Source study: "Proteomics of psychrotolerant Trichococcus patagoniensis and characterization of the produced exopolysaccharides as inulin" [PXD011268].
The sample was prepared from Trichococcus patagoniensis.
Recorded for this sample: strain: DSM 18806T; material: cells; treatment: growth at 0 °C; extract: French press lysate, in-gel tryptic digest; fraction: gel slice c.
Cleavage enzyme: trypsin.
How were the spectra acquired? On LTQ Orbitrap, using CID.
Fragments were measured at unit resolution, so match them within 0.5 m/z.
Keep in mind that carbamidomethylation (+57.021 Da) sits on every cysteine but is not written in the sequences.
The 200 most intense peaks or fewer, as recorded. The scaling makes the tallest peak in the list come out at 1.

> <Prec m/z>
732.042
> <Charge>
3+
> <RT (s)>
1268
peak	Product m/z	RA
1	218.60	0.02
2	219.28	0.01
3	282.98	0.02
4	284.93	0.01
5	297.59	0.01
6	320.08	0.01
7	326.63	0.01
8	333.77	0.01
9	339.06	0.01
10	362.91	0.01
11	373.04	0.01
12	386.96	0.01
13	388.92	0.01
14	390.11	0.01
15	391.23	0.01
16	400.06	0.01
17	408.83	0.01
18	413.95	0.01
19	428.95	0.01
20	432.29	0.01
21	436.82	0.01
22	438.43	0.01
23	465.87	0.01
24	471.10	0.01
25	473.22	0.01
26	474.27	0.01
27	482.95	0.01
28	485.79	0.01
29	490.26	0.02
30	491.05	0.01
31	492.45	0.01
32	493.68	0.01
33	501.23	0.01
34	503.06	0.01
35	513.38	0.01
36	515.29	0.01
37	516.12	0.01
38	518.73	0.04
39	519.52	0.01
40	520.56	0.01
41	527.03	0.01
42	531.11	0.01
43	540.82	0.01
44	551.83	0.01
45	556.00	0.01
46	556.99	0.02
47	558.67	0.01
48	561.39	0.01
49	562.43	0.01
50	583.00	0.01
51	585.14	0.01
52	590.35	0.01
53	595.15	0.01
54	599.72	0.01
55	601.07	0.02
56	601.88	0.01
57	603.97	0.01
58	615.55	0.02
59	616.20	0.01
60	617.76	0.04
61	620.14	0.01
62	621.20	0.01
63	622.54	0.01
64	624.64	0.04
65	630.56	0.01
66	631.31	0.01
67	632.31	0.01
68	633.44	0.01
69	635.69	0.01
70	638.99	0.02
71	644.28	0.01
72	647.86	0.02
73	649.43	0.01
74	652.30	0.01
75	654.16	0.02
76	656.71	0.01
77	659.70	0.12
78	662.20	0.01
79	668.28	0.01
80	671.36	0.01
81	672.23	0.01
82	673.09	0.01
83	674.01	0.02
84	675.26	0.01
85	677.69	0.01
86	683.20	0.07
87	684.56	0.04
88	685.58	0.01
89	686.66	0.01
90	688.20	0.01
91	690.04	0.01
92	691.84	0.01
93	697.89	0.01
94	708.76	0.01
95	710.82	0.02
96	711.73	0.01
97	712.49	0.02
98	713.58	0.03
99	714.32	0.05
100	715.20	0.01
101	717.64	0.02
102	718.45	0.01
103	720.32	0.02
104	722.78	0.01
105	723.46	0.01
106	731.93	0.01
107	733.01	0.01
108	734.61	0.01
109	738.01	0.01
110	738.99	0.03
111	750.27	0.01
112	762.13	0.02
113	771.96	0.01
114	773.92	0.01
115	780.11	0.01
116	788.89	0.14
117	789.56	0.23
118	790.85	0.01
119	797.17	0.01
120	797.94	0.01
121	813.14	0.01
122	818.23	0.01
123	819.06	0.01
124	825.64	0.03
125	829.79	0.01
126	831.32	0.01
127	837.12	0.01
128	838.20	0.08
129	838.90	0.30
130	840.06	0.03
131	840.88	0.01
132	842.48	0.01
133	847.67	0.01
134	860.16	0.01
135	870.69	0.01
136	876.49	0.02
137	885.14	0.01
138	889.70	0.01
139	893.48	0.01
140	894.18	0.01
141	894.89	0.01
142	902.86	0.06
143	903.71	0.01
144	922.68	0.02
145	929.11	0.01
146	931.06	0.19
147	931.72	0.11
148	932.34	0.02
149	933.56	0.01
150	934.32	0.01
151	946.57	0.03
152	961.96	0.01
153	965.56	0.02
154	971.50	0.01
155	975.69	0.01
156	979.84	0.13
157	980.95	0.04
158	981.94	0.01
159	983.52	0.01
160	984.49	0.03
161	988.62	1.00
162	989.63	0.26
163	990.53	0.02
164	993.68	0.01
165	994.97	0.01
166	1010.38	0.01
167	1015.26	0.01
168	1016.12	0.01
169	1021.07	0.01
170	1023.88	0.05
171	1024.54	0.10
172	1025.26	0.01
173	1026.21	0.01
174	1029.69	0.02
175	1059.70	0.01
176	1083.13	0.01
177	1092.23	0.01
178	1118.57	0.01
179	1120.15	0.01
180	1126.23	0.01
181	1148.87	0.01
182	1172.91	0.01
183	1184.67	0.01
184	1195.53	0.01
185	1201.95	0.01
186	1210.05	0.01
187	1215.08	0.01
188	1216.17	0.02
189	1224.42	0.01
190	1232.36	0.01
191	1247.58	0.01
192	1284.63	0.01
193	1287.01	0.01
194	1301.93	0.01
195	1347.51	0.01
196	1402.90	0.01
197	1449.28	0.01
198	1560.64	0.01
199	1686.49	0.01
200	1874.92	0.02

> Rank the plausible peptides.
FADGQVTEVTAEKGEDTIKR
Match confidence: 0.99

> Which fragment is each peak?
659.70: y_18+++; 683.20: y_19+++; 788.89: y_14++; 838.90: y_15++; 902.86: y_16++; 931.06: y_17++; 979.84: y_18-H2O++ or y_18-NH3++; 988.62: y_18++; 1023.88: y_19++

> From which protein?
PepS aminopeptidase (C8U37_11095, A0A2T5IK37), residues 288 to 307.

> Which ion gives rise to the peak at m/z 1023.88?
The peak at m/z 1023.88 is assigned to y_19++, which represents the last 19 residues (ADGQVTEVTAEKGEDTIKR), charge 2+.

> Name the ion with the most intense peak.
The peak at m/z 988.62 comes from y_18++, that is, the last 18 residues (DGQVTEVTAEKGEDTIKR), charge 2+.

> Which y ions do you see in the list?
y14, y15, y16, y17, y18 and y19.